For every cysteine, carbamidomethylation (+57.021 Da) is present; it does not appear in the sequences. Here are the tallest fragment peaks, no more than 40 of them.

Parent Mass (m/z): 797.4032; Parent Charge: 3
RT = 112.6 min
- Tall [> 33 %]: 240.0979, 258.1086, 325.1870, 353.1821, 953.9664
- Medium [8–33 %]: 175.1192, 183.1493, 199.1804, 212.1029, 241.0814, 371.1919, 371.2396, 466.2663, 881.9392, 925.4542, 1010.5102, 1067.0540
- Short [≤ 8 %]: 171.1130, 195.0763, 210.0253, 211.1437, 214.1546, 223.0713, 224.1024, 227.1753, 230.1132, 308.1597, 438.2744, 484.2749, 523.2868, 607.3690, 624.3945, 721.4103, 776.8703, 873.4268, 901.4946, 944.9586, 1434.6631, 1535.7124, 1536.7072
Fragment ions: int IG 171.1130, y1 175.1192, int PI-CO 183.1493, int II-CO 199.1804, int PI 211.1437, int NP 212.1029, int II 227.1753, a2 230.1132, b2-H2O 240.0979, b2-NH3 241.0814, b2 258.1086, b3-H2O 353.1821, b3 371.1919, y3 371.2396, b4-H2O 466.2663, b4 484.2749, b5-H2O 523.2868, y5-NH3 607.3690, y5 624.3945, y6-NH3 721.4103, y12 2+ 776.8703, y14-NH3 2+ 873.4268, y14 2+ 881.9392, y7 901.4946, y15 2+ 925.4542, y16-H2O 2+ 944.9586, y16 2+ 953.9664, y17 2+ 1010.5102, y18 2+ 1067.0540, y11-NH3 1434.6631, y12-NH3 1535.7124, y12-NH3 isotope 1536.7072
Proposed peptides:
* EQIIGSPITCNFEYNPRPVR: secure, 99%
Calculated monoisotopic mass: 2389.1849 Da; Error: +1.2 ppm; Matched intensity: 90%; Protein match: Uncharacterized protein (LtaPh_2005800, A0A640KL05); Residues: 51-70; Precursor neutral mass: 2389.188 Da; Stretches of unproven order: E1-Q2, P7-I8, T9-E13, Y14-N15, P16-R17, P18-V19

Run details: Species listed for the study: Leishmania tarentolae and Trypanosoma cruzi cruzi. Proteolytic enzyme: trypsin. Instrument used: Q Exactive. Fragmentation used: HCD.